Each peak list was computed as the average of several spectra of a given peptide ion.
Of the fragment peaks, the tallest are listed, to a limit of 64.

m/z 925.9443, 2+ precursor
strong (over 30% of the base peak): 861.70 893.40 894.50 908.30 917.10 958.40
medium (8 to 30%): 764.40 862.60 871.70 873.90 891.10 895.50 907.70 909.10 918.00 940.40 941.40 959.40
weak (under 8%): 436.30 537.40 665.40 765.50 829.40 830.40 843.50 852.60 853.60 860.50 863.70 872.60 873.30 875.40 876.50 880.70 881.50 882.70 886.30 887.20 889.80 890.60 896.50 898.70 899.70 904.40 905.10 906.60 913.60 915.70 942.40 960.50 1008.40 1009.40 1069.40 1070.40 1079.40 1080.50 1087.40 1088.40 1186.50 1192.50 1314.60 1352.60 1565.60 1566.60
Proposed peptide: ERGGVC[+57.0215]IADEVQTGFGR, almost certain
Elemental formula: C76H123N25O27S
Bonds covered: 11 of 16
What each peak is: 436.30 is y4; 665.40 is y6; 764.40 is y7; 765.50 is y7 13C; 843.50 is b8; 861.70 is y16(2+); 875.40 is y8-H2O; 876.50 is y8-H2O 13C; 893.40 is y8; 894.50 is y8 13C; 917.10 is p-H2O(2+); 940.40 is b9-H2O; 958.40 is b9; 959.40 is b9 13C; 1008.40 is y9; 1009.40 is y9 13C; 1069.40 is b10-H2O; 1079.40 is y10; 1080.50 is y10 13C; 1087.40 is b10; 1088.40 is b10 13C; 1186.50 is b11; 1192.50 is y11; 1314.60 is b12; 1352.60 is y12; 1565.60 is y15; 1566.60 is y15 13C

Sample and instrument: The material is from Rattus norvegicus. These are CID spectra. The fragment scans are low resolution (about ±0.5 m/z).